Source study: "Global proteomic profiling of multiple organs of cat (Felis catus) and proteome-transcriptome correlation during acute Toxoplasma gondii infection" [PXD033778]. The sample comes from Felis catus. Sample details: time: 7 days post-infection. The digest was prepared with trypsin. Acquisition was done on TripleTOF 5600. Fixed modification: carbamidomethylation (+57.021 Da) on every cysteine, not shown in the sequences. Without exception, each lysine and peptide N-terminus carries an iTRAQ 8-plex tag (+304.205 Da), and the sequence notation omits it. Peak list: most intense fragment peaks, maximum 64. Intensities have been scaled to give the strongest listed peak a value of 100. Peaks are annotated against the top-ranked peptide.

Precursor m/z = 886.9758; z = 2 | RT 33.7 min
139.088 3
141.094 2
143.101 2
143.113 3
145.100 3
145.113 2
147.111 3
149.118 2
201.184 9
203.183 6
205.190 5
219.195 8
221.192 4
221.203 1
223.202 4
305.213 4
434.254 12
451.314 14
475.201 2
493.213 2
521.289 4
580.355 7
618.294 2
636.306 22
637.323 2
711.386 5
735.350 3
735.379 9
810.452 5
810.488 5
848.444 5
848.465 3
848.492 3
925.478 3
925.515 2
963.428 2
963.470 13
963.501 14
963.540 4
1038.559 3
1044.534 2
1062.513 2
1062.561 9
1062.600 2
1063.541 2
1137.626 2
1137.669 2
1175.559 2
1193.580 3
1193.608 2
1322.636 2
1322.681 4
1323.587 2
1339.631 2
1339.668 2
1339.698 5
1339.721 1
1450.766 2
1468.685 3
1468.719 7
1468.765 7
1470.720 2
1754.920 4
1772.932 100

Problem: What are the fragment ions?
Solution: cleaved tag at 305.21, b1 at 434.25, y1 at 451.31, b2 at 521.29, y2 at 580.36, b3-H2O at 618.29, b3 at 636.31, b4 at 735.38, b5 at 848.47, y5 at 925.52, b6 at 963.50, b7-H2O at 1044.53, b7 at 1062.56, y7 at 1137.67, b8 at 1193.61, b9 at 1322.64, y9-NH3 at 1322.68, y9 at 1339.70

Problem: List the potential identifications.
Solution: ESDVIDVMEK (confident)